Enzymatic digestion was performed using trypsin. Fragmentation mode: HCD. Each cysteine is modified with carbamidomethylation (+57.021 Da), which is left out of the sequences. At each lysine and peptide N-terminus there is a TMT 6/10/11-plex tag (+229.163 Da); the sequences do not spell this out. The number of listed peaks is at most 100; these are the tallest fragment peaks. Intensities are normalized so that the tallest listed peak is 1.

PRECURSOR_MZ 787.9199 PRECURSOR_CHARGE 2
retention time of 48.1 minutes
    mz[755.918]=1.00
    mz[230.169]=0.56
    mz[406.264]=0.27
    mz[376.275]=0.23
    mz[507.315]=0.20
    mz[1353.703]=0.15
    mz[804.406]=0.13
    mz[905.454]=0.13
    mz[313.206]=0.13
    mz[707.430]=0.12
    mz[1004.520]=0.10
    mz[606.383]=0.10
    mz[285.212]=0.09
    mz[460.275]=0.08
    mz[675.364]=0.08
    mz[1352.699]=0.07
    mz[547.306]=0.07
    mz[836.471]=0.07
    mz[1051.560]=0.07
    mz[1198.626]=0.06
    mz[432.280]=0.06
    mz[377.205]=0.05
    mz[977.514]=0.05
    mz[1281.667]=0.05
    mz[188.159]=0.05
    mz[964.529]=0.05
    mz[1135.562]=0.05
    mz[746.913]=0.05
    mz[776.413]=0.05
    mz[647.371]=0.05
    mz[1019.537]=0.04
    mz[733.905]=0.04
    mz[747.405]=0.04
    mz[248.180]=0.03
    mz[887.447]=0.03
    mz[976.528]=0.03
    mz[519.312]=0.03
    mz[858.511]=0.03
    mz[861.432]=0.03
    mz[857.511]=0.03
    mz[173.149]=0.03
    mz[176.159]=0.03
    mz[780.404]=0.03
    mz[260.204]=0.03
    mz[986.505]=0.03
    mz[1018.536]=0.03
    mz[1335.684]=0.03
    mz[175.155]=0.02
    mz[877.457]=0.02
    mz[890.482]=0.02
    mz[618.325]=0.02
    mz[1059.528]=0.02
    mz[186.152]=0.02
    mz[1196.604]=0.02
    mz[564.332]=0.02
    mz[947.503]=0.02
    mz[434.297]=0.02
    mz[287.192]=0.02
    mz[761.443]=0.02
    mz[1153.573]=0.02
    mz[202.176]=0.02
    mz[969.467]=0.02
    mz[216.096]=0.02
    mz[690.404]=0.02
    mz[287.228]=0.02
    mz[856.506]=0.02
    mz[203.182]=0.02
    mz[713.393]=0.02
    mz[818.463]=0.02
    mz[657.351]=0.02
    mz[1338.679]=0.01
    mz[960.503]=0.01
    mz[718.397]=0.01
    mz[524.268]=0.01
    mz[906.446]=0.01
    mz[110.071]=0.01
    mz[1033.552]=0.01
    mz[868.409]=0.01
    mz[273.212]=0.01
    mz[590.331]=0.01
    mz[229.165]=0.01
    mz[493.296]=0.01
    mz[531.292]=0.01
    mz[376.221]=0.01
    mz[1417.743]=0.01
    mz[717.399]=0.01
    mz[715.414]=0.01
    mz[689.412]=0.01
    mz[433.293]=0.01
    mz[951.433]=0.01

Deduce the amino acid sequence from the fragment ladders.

The precursor is at m/z 787.9199, its charge is 2+, and its neutral mass is 1573.825 Da.

y ladder from the C-terminus, baseline water + proton = 19.018:
y1 376.275: +357.257 = K(+229.16)
y2 507.315: +131.040 = M
y3 606.383: +99.068 = V
y4 707.430: +101.047 = T
y5 836.471: +129.041 = E
y6 964.529: +128.058 = Q
y7 1051.560: +87.031 = S
y8 1198.626: +147.066 = F
Beyond the last y ion, up to the whole peptide (MH+): 376.21 = M(+15.99) with the terminal +229.16

b ions read from the N-terminal end; the starting point is a proton (1.007):
b1 377.205: +376.198 = M(+15.99) with the terminal +229.16
b2 524.268: +147.063 = F
b 868.409: +344.141 = an open gap

Sequence matched: M(+15.99)FSQETVMK (theoretical mass 1573.825 Da).

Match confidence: confident, 99%
Identified fragments:
mz,ion
230.169,intact tag
376.275,y1
377.205,b1
460.275,b2-CH4SO
507.315,y2
524.268,b2
547.306,b3-CH4SO
606.383,y3
675.364,b4-CH4SO
689.412,y4-H2O
690.404,y4-NH3
707.430,y4
755.918,parent-CH4SO++
804.406,b5-CH4SO
818.463,y5-H2O
836.471,y5
868.409,b5
905.454,b6-CH4SO
947.503,y6-NH3
951.433,b6-H2O
964.529,y6
1004.520,b7-CH4SO
1033.552,y7-H2O
1051.560,y7
1135.562,b8-CH4SO
1198.626,y8